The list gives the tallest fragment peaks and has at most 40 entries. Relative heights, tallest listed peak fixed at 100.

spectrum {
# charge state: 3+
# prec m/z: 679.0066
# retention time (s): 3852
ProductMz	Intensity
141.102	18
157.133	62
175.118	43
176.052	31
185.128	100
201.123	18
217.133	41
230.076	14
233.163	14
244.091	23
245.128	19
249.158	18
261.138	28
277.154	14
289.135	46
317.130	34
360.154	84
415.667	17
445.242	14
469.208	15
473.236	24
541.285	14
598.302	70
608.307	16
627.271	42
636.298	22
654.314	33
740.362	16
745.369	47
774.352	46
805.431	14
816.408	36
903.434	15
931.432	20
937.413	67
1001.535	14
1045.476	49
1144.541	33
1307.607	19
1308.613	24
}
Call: LAAPFDLYVNDAFGTAH[+57.0215]R
Assignment confidence: fair
Measured neutral mass: 2033.998 Da
Peaks accounted for: 185.128: b2, 360.154: PFD internal, 598.302: y5, 157.133: a2, 1045.476: y9, 745.369: y6, 175.118: y1, 217.133: PF-CO internal, 816.408: y7, 654.314: y11 2+, 1144.541: y10, 473.236: PFDL internal, 1308.613: y11 isotope, 636.298: PFDLY internal, 931.432: y8, 1307.607: y11, 245.128: PF internal, 249.158: LY-CO internal, 230.076: ND internal, 277.154: LY internal, 541.285: y4

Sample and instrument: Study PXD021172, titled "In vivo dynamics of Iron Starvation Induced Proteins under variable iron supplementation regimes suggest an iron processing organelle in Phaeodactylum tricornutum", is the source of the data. In terms of species, the sample is from Phaeodactylum tricornutum. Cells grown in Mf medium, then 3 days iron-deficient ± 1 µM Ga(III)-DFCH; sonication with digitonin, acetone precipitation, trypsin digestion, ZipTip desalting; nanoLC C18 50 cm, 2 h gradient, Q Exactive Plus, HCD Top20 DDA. Sample details: material: cells. Protease: trypsin. Acquisition instrument: Q Exactive Plus.